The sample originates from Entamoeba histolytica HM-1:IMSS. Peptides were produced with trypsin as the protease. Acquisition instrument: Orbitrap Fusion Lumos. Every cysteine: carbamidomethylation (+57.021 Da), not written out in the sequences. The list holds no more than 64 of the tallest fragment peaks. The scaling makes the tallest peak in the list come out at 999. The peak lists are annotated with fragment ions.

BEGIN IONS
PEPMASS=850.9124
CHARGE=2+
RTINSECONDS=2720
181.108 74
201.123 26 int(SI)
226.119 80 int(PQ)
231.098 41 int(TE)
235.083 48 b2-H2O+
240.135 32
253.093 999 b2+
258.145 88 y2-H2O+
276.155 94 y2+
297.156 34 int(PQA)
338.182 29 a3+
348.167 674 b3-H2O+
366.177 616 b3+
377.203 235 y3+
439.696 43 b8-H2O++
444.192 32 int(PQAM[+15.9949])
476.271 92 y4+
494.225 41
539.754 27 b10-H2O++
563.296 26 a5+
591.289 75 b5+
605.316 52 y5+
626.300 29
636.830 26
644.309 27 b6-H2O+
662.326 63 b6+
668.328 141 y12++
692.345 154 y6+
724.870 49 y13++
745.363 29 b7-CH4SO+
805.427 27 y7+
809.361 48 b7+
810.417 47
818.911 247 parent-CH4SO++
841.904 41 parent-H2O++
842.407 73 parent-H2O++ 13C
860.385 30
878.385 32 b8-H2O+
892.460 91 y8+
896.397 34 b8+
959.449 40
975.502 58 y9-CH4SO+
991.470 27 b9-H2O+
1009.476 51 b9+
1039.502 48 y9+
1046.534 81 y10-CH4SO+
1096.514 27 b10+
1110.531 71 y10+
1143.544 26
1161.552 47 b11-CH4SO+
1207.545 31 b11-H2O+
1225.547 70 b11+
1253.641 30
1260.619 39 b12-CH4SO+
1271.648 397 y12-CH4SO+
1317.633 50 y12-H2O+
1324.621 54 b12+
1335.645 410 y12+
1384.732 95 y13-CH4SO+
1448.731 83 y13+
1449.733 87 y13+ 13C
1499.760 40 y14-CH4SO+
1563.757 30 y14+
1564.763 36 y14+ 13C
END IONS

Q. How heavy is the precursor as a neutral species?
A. 1699.810 Da, i.e. (m/z − 1.00728) × 2.

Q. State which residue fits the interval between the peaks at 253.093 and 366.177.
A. The difference is 113.084, which corresponds to leucine or isoleucine (L/I), residue mass 113.084.

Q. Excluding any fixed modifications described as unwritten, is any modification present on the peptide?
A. Yes, this peptide has oxidation on M7.

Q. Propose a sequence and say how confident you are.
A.
1. HDLPQAM[+15.9949]SISEVTEK, confident, 99%

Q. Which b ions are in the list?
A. b2, b3, b5, b6, b7, b8, b9, b10, b11 and b12.

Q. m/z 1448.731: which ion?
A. The signal at m/z 1448.731 is annotated y13+: the last 13 residues (LPQAMSISEVTEK), charge 1+.

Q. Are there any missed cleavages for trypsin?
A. There are none.